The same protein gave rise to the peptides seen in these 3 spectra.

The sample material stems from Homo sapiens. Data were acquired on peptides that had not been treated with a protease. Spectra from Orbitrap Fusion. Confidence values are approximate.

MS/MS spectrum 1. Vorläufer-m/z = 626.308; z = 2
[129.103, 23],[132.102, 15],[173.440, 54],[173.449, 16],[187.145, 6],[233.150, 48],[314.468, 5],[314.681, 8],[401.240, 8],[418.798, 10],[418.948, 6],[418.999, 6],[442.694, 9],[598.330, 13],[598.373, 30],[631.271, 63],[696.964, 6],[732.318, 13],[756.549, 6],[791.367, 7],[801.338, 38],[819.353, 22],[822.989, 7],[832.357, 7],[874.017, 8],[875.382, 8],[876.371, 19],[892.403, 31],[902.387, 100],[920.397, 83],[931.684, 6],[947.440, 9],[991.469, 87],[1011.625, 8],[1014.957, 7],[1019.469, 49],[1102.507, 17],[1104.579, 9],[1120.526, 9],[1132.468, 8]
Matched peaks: 902.387 b8-H2O, 991.469 a9, 920.397 b8, 631.271 b5, 1019.469 b9, 233.150 y2, 801.338 b7-H2O, 892.403 a8, 819.353 b7, 1102.507 b10-H2O, 132.102 y1, 732.318 b6, 1120.526 b10
Putative peptide: RETEDTSTVTI
P(correct): 0.99

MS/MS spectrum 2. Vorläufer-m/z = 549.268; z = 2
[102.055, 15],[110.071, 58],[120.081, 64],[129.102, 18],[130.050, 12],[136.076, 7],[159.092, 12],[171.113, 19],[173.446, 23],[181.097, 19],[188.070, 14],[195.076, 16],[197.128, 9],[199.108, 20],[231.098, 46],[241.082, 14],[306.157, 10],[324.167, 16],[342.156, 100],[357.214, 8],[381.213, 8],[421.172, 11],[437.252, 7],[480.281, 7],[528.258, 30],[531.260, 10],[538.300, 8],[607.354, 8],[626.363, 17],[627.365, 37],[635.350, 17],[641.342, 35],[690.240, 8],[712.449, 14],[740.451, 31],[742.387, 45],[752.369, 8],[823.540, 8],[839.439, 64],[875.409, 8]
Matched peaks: 342.156 y2, 839.439 y7, 110.071 H immonium, 231.098 a2, 742.387 y6, 641.342 y5, 528.258 y4, 199.108 int PT, 171.113 int PT-CO, 181.097 int PT-H2O, 635.350 int PTISVH, 324.167 int SVH, 102.055 a1, 241.082 b2-H2O, 159.092 W immonium, 306.157 int SVH-H2O, 437.252 int ISVH
Putative peptide: EEPTISVHW
P(correct): 0.99

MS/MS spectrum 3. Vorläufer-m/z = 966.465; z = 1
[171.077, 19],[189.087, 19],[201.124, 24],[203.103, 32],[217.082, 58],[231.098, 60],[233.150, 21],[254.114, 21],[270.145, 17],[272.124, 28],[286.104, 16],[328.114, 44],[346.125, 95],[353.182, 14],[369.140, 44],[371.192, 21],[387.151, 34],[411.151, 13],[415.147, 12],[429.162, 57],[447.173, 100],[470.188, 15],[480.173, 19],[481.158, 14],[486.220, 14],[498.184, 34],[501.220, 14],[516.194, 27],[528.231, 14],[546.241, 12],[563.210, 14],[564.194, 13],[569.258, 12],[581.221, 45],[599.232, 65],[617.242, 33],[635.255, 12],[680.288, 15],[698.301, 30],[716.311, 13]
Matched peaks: 447.173 b4, 346.125 b3, 231.098 b2, 429.162 b4-H2O, 617.242 b6-H2O, 203.103 a2, 516.194 b5-H2O, 233.150 y2, 716.311 b7-H2O, 635.255 b6
Putative peptide: TEDTSTVTI
P(correct): 0.98

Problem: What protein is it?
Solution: Alpha-protein kinase 2 (ALPK2, Q86TB3).